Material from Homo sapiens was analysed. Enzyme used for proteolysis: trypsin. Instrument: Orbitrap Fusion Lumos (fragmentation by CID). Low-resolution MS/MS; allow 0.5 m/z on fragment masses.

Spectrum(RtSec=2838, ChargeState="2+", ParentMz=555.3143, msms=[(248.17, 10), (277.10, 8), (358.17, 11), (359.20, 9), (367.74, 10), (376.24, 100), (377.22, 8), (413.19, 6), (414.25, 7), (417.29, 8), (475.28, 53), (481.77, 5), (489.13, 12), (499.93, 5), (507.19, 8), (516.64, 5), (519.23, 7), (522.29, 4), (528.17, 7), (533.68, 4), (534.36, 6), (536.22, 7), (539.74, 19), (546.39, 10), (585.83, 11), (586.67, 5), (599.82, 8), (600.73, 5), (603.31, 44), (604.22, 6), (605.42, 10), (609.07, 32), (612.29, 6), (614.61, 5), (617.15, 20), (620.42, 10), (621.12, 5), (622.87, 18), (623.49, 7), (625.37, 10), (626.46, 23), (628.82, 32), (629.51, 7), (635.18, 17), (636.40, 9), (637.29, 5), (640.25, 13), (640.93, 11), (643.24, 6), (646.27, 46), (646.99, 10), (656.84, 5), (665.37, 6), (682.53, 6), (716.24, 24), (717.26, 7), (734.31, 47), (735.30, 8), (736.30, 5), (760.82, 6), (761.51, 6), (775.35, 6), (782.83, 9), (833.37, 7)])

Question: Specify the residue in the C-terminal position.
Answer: Lysine, K.

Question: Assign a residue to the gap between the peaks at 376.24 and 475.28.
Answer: The match is valine (V): gap 99.04, residue mass 99.07.

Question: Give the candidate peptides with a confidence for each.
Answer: EFVMQVK[TMT6plex], probability 0.98

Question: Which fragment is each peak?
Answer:
376.24 y1
475.28 y2
734.31 y4 or b6
603.31 y3
716.24 b6-H2O
617.15 b5-H2O
635.18 b5
489.13 b4-H2O
358.17 y1-H2O or b3-H2O
546.39 p-H2O^2
367.74 y4^2
417.29 y5^2
507.19 b4
277.10 b2
377.22 y1+i
833.37 y5
604.22 y3+i

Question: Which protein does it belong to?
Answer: Double-stranded RNA-binding protein Staufen homolog 1 (STAU1, O95793), residues 318 to 324 (not unique: other genes encoding it, 1).